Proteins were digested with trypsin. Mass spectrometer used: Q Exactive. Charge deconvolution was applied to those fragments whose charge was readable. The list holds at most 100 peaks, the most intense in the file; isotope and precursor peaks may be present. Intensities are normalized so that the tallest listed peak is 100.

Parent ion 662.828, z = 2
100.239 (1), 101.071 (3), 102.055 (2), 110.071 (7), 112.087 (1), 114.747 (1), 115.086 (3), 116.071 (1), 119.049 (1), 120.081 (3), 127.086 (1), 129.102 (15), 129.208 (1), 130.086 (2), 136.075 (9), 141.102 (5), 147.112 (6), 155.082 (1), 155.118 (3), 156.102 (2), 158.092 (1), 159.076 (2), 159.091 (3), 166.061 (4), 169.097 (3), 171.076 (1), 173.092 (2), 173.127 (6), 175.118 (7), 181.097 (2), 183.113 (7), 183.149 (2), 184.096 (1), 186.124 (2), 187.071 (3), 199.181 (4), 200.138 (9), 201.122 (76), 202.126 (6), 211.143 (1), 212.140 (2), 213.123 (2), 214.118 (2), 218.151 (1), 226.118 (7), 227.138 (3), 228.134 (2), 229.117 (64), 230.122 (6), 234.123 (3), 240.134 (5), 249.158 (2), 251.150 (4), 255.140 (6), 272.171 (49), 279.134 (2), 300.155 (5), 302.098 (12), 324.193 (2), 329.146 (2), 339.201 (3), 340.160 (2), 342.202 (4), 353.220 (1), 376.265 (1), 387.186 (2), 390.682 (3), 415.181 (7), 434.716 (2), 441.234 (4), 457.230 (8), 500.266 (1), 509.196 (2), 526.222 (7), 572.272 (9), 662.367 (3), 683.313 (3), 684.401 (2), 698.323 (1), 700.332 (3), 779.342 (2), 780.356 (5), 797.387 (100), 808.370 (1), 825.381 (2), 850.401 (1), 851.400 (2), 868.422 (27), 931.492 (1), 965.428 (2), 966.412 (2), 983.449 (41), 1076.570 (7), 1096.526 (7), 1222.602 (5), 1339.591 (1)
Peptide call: DLIDAPQNGEPR
Reliability: 99%
Elemental formula: C55H89N17O21; Theoretical neutral mass: 1323.6419 Da; Explained intensity: 70%; Order taken from the database: D1-L2, N8-E10
Marked peaks:
- 101.071: Q immonium
- 102.055: E immonium
- 112.087: R-NH3 immonium
- 141.102: int. AP-CO
- 158.092: y1-NH3
- 159.076: int. DA-CO
- 169.097: int. AP
- 175.118: y1
- 187.071: int. DA
- 201.122: a2
- 202.126: a2 iso1
- 226.118: int. PQ
- 229.117: b2
- 230.122: b2 iso1
- 272.171: y2
- 300.155: int. IDA
- 324.193: b3-H2O
- 340.160: int. PQN
- 342.202: b3
- 390.682: y7-NH3^2
- 434.716: y8^2
- 457.230: b4
- 526.222: int. PQNGE
- 572.272: y5
- 683.313: y6-NH3
- 700.332: y6
- 780.356: y7-NH3
- 797.387: y7
- 851.400: y8-NH3
- 868.422: y8
- 983.449: y9
- 1096.526: y10